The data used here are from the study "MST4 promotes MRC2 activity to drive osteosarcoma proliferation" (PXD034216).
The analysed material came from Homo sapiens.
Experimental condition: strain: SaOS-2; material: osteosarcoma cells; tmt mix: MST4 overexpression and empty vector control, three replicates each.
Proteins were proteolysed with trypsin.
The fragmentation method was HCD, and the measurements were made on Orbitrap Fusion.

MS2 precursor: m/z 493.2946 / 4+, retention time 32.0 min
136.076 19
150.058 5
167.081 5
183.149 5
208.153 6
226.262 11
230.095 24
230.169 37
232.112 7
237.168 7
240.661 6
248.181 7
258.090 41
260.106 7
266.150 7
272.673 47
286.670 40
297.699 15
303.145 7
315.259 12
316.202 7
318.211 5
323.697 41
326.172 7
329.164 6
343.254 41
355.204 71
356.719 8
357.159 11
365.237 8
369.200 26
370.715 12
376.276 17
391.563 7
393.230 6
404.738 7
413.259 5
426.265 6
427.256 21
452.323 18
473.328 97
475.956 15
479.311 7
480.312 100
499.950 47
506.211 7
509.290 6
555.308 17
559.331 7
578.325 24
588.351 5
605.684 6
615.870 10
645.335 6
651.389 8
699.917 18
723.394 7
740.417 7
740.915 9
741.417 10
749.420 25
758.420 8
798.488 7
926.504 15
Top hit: (+229.16)-RGEPAIYRPLDPK(+229.16)
Conf.: firm
Could also be: none
Elemental formula: C84[13C]8H150N22[15N]2O23; Cleavages seen: 8 of 12; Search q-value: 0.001; Protein: Double-stranded RNA-binding protein Staufen homolog 2 (STAU2, Q9NUL3); Residues: 107-119; Protein's organism: Homo sapiens; Precursor neutral mass: 1969.149 Da; Order not shown by the fragments: R1-E3, Y7-R8, P9-L10
Fragment ions: 136.076: Y immonium; 230.169: cleaved tag; 237.168: y2^2+; 286.670: b3^2+; 326.172: internal PLD; 370.715: b5^2+; 376.276: y1; 391.563: b8^3+; 426.265: b2-17; 427.256: b6^2+; 473.328: y2; 499.950: b11^3+; 555.308: b3-17; 559.331: y7^2+; 578.325: b8-17^2+; 588.351: y3; 615.870: y8^2+; 651.389: y9^2+; 699.917: y10^2+; 723.394: b5-17; 740.417: b5; 740.915: b11-17^2+; 741.417: b11-17^2+ iso1; 749.420: b11^2+; 798.488: y5